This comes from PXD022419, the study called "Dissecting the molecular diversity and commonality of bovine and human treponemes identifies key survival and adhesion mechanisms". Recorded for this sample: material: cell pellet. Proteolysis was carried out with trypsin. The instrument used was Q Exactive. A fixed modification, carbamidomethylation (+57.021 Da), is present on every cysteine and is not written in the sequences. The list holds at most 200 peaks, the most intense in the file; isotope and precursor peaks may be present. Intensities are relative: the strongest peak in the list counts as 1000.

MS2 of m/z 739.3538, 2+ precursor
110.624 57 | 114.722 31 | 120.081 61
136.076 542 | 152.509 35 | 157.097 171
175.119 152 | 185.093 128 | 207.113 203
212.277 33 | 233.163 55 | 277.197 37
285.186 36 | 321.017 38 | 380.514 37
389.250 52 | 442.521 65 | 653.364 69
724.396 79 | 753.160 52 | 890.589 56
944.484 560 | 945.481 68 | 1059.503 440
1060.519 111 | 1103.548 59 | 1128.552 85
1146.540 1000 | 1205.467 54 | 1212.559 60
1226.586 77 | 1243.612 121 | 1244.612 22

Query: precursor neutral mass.
Taking the proton mass 1.00728 off the m/z and then multiplying by 2 gives 1476.693 Da.

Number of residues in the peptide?
Residue count: 13.

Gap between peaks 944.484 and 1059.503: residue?
Gap 115.019: asparagine (N) with deamidation, residue mass 115.027.

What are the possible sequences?
AYPSN(+0.98)GYATYTIR
Certainty: 0.99

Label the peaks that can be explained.
1146.540 y10, 944.484 y8, 136.076 imm Y, 1059.503 y9, 207.113 a2, 157.097 internal PS-CO, 175.119 y1, 185.093 internal PS, 1243.612 y11, 1128.552 y10-H2O, 724.396 y6, 1226.586 y11-NH3, 653.364 y5, 945.481 y8 13C, 389.250 y3, 1244.612 y11 13C

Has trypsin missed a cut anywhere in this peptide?
Zero.

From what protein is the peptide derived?
Methyl-accepting transducer domain-containing protein (HMPREF9195_01856, A0AA87NRM8, Treponema medium), residues 123 to 135.

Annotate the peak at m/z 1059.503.
The peak at m/z 1059.503 belongs to y9, i.e. the last 9 residues (NGYATYTIR), charge 1+.